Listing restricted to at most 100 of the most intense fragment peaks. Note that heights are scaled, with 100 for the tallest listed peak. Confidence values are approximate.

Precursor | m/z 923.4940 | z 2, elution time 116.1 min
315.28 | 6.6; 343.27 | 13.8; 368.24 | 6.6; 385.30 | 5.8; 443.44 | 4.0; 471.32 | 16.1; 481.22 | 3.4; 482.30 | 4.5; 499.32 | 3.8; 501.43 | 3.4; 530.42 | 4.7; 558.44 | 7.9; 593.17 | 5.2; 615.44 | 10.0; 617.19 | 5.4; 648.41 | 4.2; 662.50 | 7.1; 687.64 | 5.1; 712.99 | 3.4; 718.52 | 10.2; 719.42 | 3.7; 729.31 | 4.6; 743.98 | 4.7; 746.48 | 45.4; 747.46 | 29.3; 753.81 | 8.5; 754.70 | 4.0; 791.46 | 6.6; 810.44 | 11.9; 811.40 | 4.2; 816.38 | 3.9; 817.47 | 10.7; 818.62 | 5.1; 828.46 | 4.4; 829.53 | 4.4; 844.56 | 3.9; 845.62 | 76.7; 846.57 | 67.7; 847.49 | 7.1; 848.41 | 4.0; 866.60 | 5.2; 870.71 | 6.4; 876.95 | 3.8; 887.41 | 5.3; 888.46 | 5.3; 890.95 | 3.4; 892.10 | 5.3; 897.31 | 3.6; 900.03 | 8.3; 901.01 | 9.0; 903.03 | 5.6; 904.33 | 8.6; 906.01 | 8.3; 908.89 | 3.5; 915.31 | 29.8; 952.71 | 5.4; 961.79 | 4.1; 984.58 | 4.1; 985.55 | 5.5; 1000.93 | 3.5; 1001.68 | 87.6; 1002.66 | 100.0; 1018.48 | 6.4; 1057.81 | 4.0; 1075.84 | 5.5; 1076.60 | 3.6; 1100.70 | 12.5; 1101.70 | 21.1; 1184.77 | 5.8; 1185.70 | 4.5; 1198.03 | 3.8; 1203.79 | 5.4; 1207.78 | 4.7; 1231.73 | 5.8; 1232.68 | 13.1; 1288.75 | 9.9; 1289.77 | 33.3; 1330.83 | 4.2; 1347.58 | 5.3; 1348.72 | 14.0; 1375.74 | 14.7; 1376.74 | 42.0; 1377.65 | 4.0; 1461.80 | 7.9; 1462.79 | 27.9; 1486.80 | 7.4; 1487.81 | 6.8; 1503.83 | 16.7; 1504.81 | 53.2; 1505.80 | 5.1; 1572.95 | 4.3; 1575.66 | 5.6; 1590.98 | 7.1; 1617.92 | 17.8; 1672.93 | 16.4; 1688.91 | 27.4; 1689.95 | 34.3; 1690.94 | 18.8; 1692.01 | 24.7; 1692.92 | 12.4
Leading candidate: (tmt)-LQSGMVPNQYNPLR
Probability: 99%
Not ruled out: nothing close
Formula: C78[13C]4H133N22[15N]O23S; Theoretical neutral mass: 1844.9770 Da; Bond coverage: 10 of 13; Protein's organism: Homo sapiens; Precursor neutral mass: 1844.973 Da; Order not fixed by the main ion series: N8-Q9, P12-R14
Peak identities: 315.28 is a1, 343.27 is b1, 368.24 is y3-17, 385.30 is y3, 443.44 is a2, 471.32 is b2, 482.30 is y4-17, 499.32 is y4, 501.43 is y8^2, 530.42 is a3, 558.44 is b3, 615.44 is b4, 662.50 is y5, 718.52 is a5, 729.31 is b5-17, 746.48 is b5, 817.47 is a6, 828.46 is b6-17, 845.62 is b6, 904.33 is y7, 984.58 is y8-17, 1001.68 is y8, 1100.70 is y9, 1184.77 is b9, 1185.70 is b9 M+1, 1231.73 is y10, 1288.75 is y11, 1330.83 is b10-17, 1375.74 is y12, 1461.80 is b11, 1486.80 is y13-17, 1487.81 is y13-17 M+1, 1503.83 is y13

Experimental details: The sample is from Homo sapiens. The sample: run type: fraction series; strain: Jurkat; material: cells; health: T-cell acute lymphoblastic leukemia cell line; time: 4 hours; tmt channels: vehicle (DMSO) x3, ALV1 1 µM, ALV2 1 µM; fraction: 12. Peptides were produced with trypsin as the protease. For these measurements the instrument was Orbitrap Fusion Lumos and fragmentation was done by CID. The fragment scans are low resolution (about ±0.5 m/z).